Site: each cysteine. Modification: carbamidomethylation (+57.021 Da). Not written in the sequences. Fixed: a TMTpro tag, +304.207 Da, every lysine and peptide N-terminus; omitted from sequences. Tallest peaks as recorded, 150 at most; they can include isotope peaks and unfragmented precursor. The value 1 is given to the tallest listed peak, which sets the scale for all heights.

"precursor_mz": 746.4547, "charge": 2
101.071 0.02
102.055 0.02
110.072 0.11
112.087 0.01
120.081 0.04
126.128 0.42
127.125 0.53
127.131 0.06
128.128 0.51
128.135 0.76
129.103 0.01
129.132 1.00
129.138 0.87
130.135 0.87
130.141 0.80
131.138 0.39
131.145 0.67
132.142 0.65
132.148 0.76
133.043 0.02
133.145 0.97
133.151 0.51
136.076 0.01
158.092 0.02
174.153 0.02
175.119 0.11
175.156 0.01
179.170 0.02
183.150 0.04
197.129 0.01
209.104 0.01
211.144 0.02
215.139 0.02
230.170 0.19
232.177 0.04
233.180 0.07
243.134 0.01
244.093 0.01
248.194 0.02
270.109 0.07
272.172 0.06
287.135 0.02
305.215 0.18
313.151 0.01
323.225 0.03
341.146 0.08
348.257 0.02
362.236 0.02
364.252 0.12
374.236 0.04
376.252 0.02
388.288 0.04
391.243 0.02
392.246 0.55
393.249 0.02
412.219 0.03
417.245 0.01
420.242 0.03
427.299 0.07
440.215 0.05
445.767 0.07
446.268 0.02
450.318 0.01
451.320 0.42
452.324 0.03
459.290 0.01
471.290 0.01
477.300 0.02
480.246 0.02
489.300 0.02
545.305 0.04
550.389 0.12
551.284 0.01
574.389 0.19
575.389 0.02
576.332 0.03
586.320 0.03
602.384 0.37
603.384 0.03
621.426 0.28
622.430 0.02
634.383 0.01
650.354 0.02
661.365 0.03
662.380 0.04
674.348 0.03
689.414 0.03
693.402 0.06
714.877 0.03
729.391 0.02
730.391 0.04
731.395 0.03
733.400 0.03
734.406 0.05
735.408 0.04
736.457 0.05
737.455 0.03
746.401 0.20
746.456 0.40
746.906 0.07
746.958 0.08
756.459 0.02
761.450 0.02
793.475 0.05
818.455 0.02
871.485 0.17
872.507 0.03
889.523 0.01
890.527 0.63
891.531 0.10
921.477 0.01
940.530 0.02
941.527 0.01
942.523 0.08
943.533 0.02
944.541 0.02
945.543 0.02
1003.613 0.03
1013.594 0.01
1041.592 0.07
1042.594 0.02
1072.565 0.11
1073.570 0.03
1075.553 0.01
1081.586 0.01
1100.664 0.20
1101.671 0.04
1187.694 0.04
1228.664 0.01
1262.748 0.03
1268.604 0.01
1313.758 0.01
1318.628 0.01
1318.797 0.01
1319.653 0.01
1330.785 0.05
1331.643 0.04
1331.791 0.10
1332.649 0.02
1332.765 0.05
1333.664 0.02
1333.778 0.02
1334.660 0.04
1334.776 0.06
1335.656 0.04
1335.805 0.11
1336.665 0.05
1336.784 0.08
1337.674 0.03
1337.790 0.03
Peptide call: SPLPGDAVK - almost certain, 99%
PTMs: only the fixed ones
Elemental formula: C55[13C]14H116N12[15N]4O19
Monoisotopic mass: 1490.8954 Da
Source protein: Filamin-B (FLNB, O75369)
Residues: 886-894
Species: Homo sapiens
Precursor neutral mass: 1490.895 Da
Termini: one end was not made by the enzyme
Order taken from the database: none
Fragment ions: 126.13 [reporter ion], 127.13 [reporter ion], 127.13 [reporter ion], 128.13 [reporter ion], 128.14 [reporter ion], 129.13 [reporter ion], 129.14 [reporter ion], 130.14 [reporter ion], 130.14 [reporter ion], 131.14 [reporter ion], 131.15 [reporter ion], 132.14 [reporter ion], 132.15 [reporter ion], 133.15 [reporter ion], 133.15 [reporter ion], 183.15 [internal PL-CO], 211.14 [internal PL], 244.09 [internal GDA], 270.11 [internal PGD], 305.22 [whole tag], 341.15 [internal PGDA], 364.25 [a1], 392.25 [b1], 393.25 [b1 M+1], 440.22 [internal PGDAV], 445.77 [y6^2], 446.27 [y6^2 M+1], 451.32 [y1], 452.32 [y1 M+1], 471.29 [b2-H2O], 480.25 [internal PLPGD], 489.30 [b2], 550.39 [y2], 551.28 [internal PLPGDA], 574.39 [a3], 575.39 [a3 M+1], 602.38 [b3], 603.38 [b3 M+1], 621.43 [y3], 622.43 [y3 M+1], 736.46 [y4], 737.46 [y4 M+1], 746.46 [prec^2], 746.96 [prec^2 M+1], 756.46 [b5], 793.48 [y5], 871.49 [b6], 890.53 [y6], 891.53 [y6 M+1], 942.52 [b7], 943.53 [b7 M+1], 944.54 [b7 M+2], 945.54 [b7 M+3], 1003.61 [y7], 1013.59 [a8], 1041.59 [b8], 1042.59 [b8 M+1], 1100.66 [y8], 1101.67 [y8 M+1]

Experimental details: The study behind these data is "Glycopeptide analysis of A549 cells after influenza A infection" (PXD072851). Enzyme used for proteolysis: trypsin. Fragmentation was carried out by HCD.